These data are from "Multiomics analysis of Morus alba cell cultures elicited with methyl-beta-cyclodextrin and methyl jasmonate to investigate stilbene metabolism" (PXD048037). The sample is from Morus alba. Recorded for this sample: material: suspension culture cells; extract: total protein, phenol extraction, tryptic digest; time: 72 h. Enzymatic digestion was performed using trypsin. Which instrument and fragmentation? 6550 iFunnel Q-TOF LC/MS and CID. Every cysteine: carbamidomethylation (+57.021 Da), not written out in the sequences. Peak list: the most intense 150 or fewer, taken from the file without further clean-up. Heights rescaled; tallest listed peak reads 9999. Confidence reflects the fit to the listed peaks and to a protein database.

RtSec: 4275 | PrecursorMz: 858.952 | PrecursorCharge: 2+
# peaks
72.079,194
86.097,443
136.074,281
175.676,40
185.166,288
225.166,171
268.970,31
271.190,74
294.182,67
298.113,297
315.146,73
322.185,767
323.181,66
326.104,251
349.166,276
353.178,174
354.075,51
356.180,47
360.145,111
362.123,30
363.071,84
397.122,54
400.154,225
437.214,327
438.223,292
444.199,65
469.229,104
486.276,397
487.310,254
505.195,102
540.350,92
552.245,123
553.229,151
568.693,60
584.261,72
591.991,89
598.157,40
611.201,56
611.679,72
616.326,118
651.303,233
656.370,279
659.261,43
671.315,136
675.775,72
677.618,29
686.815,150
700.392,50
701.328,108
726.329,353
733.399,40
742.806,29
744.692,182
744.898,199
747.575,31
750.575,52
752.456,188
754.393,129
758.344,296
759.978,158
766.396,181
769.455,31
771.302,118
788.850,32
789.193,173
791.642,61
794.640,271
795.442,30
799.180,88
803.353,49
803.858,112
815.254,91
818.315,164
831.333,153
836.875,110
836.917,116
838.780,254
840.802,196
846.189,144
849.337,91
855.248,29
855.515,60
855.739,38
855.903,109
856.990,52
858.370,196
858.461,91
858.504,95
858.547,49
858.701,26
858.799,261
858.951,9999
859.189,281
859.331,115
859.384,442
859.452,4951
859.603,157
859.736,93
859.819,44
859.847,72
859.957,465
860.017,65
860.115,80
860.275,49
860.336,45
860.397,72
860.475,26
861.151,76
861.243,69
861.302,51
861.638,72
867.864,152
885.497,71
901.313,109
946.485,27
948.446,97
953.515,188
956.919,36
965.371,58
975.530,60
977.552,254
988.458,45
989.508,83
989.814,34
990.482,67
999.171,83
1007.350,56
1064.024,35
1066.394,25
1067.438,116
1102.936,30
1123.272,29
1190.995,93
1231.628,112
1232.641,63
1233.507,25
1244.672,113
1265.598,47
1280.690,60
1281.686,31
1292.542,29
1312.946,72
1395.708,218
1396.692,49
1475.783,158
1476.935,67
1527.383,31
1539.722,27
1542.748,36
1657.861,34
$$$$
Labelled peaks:
322.19,y2+ +FR
437.21,y3+ +D
552.25,y4+ +N[Deamidated]
651.30,y5+ +V
989.51,y8+ +PQI
1231.63,y10+ +EI
616.33,y10++
486.28,b4+
953.52,b8+
1280.69,b11+ +IVN[Deamidated]
1395.71,b12+ +D
438.22,y7-NH3++
858.95,prec++
72.08,imm(V)
86.10,imm(L/I)
1232.64,y10+ isotope
1281.69,b11+ isotope
Leading candidate: LRTDEIPQIVN[Deamidated]DFR
Confidence: 98%
Competing matches: none close
Mods: deamidation on N11
Backbone bonds with an ion: 7 of 13
Measured neutral mass: 1715.889 Da
Residues whose order the peaks leave open: L1-D4, E5-I6, P7-Q8, F13-R14